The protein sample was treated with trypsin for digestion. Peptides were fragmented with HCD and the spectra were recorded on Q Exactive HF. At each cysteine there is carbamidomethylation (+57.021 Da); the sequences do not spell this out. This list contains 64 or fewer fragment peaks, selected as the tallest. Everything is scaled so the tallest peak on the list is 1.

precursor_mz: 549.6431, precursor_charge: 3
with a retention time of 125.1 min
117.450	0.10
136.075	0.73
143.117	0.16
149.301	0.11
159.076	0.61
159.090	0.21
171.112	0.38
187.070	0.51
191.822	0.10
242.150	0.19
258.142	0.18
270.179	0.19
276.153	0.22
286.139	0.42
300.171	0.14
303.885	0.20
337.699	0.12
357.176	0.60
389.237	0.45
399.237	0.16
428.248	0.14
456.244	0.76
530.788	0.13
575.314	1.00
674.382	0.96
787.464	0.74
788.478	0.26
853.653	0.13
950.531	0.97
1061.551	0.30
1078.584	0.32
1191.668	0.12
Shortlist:
  DAVAVIQYLVWLEK (almost certain)
PTMs: none | Error: -0.3 ppm | Backbone bonds with an ion: 11 of 13 | From protein: Xaa-Pro aminopeptidase 2 (Xpnpep2, B1AVD1) | Position in protein: 372-385 | Precursor neutral mass: 1645.907 Da | Stretches of unproven order: D1-A2, E13-K14
Annotated peaks:
immonium Y: 136.075
internal AV-CO: 143.117
a2: 159.076
immonium W: 159.090
internal AV: 171.112
b2: 187.070
internal IQ: 242.150
a3: 258.142
internal VAV: 270.179
y2: 276.153
b3: 286.139
internal WL: 300.171
y5++: 337.699
b4: 357.176
y3: 389.237
internal LVW: 399.237
a5: 428.248
b5: 456.244
y8-H2O++: 530.788
y4: 575.314
y5: 674.382
y6: 787.464
y7: 950.531
y8-NH3: 1061.551
y8: 1078.584
y9: 1191.668